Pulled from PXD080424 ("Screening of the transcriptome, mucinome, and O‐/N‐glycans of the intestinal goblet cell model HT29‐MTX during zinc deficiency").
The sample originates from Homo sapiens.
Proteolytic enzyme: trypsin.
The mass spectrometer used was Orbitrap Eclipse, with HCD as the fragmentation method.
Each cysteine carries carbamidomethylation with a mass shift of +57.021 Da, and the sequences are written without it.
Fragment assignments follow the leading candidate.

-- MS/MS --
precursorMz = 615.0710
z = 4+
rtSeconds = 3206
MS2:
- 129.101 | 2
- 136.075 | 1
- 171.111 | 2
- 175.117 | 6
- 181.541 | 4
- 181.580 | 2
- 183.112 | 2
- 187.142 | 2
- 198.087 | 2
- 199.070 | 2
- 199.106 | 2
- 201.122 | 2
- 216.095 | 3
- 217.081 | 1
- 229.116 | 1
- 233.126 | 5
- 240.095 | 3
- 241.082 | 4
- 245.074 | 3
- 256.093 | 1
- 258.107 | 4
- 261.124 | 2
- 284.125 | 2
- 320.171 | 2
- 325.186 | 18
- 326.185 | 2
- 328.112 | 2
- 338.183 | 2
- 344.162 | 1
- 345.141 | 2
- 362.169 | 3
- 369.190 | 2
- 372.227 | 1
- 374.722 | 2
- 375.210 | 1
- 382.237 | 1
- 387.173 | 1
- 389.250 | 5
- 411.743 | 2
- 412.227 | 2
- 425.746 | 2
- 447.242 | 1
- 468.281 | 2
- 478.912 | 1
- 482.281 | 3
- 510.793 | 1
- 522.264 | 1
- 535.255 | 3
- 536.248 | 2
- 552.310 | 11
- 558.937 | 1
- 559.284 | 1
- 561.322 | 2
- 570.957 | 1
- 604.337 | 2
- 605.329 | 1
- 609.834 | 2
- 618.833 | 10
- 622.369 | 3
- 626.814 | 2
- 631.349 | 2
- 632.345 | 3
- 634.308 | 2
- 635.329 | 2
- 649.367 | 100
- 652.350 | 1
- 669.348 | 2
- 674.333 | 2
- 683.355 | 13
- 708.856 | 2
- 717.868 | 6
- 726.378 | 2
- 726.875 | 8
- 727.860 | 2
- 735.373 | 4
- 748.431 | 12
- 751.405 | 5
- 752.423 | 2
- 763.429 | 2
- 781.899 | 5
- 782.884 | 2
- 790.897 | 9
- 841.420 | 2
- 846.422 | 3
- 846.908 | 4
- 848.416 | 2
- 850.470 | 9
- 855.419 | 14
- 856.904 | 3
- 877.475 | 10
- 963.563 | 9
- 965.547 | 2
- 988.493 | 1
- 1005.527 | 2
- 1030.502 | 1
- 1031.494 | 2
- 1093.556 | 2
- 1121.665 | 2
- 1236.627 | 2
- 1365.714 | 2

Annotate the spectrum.
m/z 649.367: y5
m/z 325.186: y5²⁺
m/z 855.419: b16²⁺
m/z 683.355: b13²⁺
m/z 748.431: y6
m/z 552.310: y4
m/z 618.833: b12²⁺
m/z 877.475: y7
m/z 963.563: b9
m/z 850.470: b8
m/z 790.897: b15²⁺
m/z 726.875: b14²⁺
m/z 717.868: b14-H2O²⁺
m/z 175.117: y1
m/z 389.250: y3
m/z 781.899: b15-H2O²⁺
m/z 751.405: b7
m/z 233.126: int PY-CO
m/z 846.908: b16-NH3²⁺
m/z 258.107: int QE
m/z 216.095: int SQ
m/z 362.169: int PYT
m/z 245.074: int DE
m/z 632.345: y5-NH3
m/z 482.281: b9²⁺
m/z 622.369: b6
m/z 846.422: b16-H2O²⁺
m/z 425.746: b8²⁺
m/z 1365.714: b13
m/z 345.141: int ESQ
m/z 561.322: b11²⁺
m/z 609.834: b12-H2O²⁺
m/z 631.349: y5-H2O
m/z 1005.527: y8
m/z 338.183: b3
m/z 201.122: b2
m/z 261.124: int PY
m/z 374.722: y6²⁺
m/z 320.171: b3-H2O
m/z 171.111: int IG
m/z 199.070: int TD-H2O
m/z 198.087: int SQ-H2O
m/z 183.112: b2-H2O
m/z 605.329: b6-NH3
m/z 988.493: y8-NH3
m/z 510.793: b10²⁺
m/z 344.162: int PYT-H2O
m/z 229.116: int VE
m/z 372.227: y3-NH3
m/z 136.075: imm. Y
m/z 217.081: int TD

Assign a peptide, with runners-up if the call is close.
LSHGKVEVIGTDESQEVPYTIR
Est. probability: 99%

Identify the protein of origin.
Mucin-5AC (MUC5AC, P98088), residues 975 to 996.

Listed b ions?
b2, b3, b6, b7, b8, b9, b10, b11, b12, b13, b14, b15 and b16.

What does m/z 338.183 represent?
The ion observed at m/z 338.183 is b3. It represents the first 3 residues (LSH), charge 1+.

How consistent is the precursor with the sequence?
The calculated m/z comes out at 615.0710, for an error of +0.1 ppm.